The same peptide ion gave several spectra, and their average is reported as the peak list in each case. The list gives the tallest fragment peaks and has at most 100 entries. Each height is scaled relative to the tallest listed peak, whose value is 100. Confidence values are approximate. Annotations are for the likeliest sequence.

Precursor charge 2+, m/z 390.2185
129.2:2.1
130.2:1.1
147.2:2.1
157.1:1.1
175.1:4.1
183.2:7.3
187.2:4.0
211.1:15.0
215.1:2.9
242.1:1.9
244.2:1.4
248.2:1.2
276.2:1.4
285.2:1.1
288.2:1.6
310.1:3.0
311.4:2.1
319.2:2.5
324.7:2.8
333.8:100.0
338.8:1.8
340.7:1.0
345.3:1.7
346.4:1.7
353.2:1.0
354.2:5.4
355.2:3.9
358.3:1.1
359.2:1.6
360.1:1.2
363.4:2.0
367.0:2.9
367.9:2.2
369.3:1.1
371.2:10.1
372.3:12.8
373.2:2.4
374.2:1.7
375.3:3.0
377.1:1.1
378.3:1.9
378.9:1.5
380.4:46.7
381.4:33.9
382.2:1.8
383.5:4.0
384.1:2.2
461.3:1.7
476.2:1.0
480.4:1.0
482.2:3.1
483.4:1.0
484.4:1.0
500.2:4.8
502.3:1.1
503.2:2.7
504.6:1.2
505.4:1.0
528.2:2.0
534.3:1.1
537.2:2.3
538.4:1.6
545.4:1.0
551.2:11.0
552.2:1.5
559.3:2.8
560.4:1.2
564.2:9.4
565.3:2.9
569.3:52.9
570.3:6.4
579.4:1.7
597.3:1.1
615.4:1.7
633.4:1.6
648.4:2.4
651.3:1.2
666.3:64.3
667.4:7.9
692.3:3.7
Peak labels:
147.2  y1 +K
319.2  y3 +AT
482.2  y4 +Y
569.3  y5 +S
666.3  y6 +P
333.8  y6^2+
211.1  b2 +LP
551.2  y5-H2O
648.4  y6-H2O
183.2  a2
483.4  y4 isotope
552.2  y5-H2O isotope
570.3  y5 isotope
667.4  y6 isotope
First choice: LPSYATK (0.99)
Chemical formula: C36H58N8O11
Theoretical neutral mass: 778.4225 Da
Order not shown by the fragments: A5-T6

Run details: Organism of origin: Schizosaccharomyces pombe. Note that fragmentation was by CID. Low-resolution MS/MS; allow 0.5 m/z on fragment masses.